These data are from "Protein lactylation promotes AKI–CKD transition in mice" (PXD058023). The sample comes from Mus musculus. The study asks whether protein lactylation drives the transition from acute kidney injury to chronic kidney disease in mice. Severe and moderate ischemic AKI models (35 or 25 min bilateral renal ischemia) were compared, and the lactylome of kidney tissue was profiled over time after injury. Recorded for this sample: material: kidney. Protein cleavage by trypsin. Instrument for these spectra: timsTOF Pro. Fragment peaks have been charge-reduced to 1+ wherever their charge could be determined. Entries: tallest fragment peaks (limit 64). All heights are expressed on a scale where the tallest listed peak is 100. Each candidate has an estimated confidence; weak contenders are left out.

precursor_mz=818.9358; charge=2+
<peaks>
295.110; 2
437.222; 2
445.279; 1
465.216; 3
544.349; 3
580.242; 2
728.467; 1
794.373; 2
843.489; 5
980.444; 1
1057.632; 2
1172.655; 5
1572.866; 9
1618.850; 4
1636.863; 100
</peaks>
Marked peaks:
445.28 → y4
544.35 → y5
728.47 → y7
843.49 → y8
1057.63 → y9
1172.66 → y10
295.11 → b2
465.22 → b4
580.24 → b5
794.37 → b6
980.44 → b8
437.22 → a4
1636.86 → prec
Shortlist:
- M[Oxidation]FGIDK[hydroxyisobutyryl]DAIVQAVK (prob. 90%)
Modifications: oxidation on M1 and hydroxyisobutyrylation on K6 | Chemical formula: C73H121N17O23S | Calculated mass: 1635.8542 Da | Mass error: +1.7 ppm | Matched intensity: 91% | Backbone bonds with an ion: 8 of 13 | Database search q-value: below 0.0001 | Observed mass: 1635.857 Da